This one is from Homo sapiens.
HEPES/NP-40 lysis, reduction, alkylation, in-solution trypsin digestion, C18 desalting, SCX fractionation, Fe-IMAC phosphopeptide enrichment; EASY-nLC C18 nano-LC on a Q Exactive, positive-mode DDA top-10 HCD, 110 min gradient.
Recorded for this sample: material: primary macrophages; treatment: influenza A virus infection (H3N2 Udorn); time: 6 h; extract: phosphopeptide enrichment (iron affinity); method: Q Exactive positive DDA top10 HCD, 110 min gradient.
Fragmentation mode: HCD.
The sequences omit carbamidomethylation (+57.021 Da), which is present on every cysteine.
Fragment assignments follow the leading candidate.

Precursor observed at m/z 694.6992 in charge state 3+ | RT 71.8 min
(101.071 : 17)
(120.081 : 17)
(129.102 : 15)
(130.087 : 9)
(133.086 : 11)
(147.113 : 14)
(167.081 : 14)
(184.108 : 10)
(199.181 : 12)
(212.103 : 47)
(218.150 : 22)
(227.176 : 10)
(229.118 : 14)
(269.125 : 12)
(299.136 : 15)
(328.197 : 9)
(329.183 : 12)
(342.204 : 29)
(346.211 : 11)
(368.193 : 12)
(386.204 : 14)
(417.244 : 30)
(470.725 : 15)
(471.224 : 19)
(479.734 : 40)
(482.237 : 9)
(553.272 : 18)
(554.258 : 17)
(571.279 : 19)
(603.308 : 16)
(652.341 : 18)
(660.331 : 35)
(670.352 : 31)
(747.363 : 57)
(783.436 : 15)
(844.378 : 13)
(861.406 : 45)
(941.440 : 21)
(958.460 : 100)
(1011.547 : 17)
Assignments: Q immonium (101.071), a2 (129.102), y1-17 (130.087), y1 (147.113), internal PN-28 (184.108), internal LL-28 (199.181), internal PN (212.103), y2 (218.150), internal LL (227.176), internal LD (229.118), internal PNS (299.136), y3-18 (328.197), y3-17 (329.183), internal LLD (342.204), y3 (346.211), y4 (417.244), y10-18^2 (470.725), y10-17^2 (471.224), y10^2 (479.734), b6-18 (482.237), b7-18 (553.272), b7-17 (554.258), b7 (571.279), y6 (603.308), b8-18 (652.341), y7 (660.331), b8 (670.352), y8 (747.363), b9 (783.436), y9-17 (844.378), y9 (861.406), y10-17 (941.440), y10 (958.460), b11 (1011.547)
Proposed sequence: VGQGASAVLLDLPNSGGEAQAK
Posterior probability: 99%
Formula: C88H148N26O32
Calculated monoisotopic mass: 2081.0753 Da
Error: +0.2 ppm
Cleavages seen: 13 of 21
Protein match: 3-hydroxyacyl-CoA dehydrogenase type-2 (HSD17B10, Q99714)
Organism: Homo sapiens
Neutral mass: 2081.076 Da
Order not shown by the fragments: V1-A7, L10-D11, G17-E18